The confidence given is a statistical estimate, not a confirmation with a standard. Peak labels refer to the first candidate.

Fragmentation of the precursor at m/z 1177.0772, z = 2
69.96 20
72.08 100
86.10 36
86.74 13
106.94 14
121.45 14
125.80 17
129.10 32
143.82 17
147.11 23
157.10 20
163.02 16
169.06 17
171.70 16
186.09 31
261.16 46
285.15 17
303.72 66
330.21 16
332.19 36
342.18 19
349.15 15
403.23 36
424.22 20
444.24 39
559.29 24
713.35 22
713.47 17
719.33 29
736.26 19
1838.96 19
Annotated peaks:
147.11: y1
261.16: y2
332.19: y3
403.23: y4
719.33: y7
157.10: b2
424.22: b5-NH3
129.10: a2
186.09: GQ internal
285.15: VGQ internal
342.18: NNI internal
349.15: GQY internal
72.08: immonium V
86.10: immonium L/I
Rank 1: VGVGQYTSMAVNNISLSNDAANK
Chance of being right: 0.90
Other candidates: none
Mods: none | Chemical formula: C98H161N29O36S | Monoisotopic mass: 2352.1380 Da | Precursor mass error: +0.8 ppm | Share of listed intensity explained: 56% | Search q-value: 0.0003 | Protein match: Exopolysaccharide export protein/domain GumC/Wzc1 (GumC) (R53137_KAKDMLNK_00104, A0ABN9YNG7) | Neutral mass: 2352.140 Da | Residues whose order the peaks leave open: V1-G2, V3-L16, S17-D19

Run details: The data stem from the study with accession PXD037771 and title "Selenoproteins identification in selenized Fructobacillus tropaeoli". Sample origin: Fructobacillus tropaeoli. Sample conditions: strain: CRL 2034; material: cell-free extract; medium: MRSf; time: 24 h growth; extract: size-exclusion chromatography selenium peak fraction, trypsin digest. Protease used: trypsin. The measurements used Q Exactive HF as the mass spectrometer and HCD for fragmentation.